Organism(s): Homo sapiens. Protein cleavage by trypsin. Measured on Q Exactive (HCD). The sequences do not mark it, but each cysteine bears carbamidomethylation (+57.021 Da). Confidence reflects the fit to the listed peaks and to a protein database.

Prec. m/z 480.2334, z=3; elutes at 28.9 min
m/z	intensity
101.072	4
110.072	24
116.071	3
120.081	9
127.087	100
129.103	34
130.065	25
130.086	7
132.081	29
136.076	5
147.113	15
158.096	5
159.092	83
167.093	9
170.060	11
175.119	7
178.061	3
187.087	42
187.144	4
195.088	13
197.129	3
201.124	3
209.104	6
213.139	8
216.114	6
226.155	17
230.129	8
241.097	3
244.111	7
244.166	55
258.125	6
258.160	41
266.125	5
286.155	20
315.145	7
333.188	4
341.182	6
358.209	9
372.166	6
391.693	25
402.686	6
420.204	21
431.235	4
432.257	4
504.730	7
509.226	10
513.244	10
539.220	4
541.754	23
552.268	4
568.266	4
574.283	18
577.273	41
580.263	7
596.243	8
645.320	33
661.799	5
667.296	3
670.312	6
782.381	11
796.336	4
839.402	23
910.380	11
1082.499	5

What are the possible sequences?
VWAGWGHASENPK (prob. 0.99)

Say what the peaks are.
159.09 W immonium, 244.17 y2, 577.27 y11^2, 258.16 a2, 129.10 y1-18, 645.32 y6, 391.69 y7^2, 110.07 H immonium, 541.75 y10^2, 839.40 y8, 420.20 y8^2, 286.16 b2, 574.28 y5, 226.16 y2-18, 147.11 y1, 195.09 GH internal, 782.38 y7, 513.24 y9^2, 358.21 y3, 167.09 GH-28 internal, 230.13 WA-28 internal, 315.15 WAG internal, 130.09 y1-17, 504.73 y9-17^2, 670.31 y12^2, 341.18 y3-17, 372.17 AGWG internal, 258.13 WA internal, 209.10 HA internal, 661.80 y12-17^2, 266.13 GHA internal, 1082.50 y10, 568.27 y11-18^2

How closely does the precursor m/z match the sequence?
The calculated value is m/z 480.2336, and the resulting error is -0.4 ppm.

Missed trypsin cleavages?
None were missed.

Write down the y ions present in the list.
y1, y2, y3, y5, y6, y7, y8, y9, y10, y11 and y12.

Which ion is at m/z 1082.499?
m/z 1082.499 represents y10, namely the last 10 residues (GWGHASENPK), charge 1+.